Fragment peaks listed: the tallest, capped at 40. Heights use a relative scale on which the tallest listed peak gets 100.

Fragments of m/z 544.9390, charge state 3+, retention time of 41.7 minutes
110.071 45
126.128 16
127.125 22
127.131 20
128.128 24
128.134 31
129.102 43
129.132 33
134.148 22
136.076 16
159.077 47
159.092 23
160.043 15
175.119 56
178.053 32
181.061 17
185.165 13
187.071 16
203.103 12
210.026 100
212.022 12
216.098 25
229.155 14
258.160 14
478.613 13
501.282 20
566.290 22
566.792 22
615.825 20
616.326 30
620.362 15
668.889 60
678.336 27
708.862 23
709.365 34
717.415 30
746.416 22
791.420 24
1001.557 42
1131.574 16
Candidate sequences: {"DADTQTPLLC(cam)SQKR": 0.90}
Molecular formula: C66H113N21O25S
Theoretical neutral mass: 1631.7937 Da
Intensity explained: 21%
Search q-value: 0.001
Residues whose order the peaks leave open: D1-A2, D3-T6, P7-L8, C10-K13
Identified fragments:
| m/z | ion |
|---|---|
| 175.119 | y1 |
| 159.077 | a2 |
| 1001.557 | y8 |
| 678.336 | y5 |
| 791.420 | y6 |
| 501.282 | y8++ |
| 187.071 | b2 |

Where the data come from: Organisms in this study: Acyrthosiphon pisum and Mus musculus. Experimental condition: material: tissue membrane protein fraction (pooled TMT mix of six tissues); tmt channels: kidney, heart, brain, liver, brown adipose tissue, white adipose tissue (2 replicates each), tissue mixture; extract: SDC-ACE enriched de-palmitoylated peptides; method: TMTpro labelling, high pH RP fractionation, Orbitrap Exploris 480, HCD; fraction: high pH fraction 02. Digestion protease: trypsin. Fragmentation used: HCD.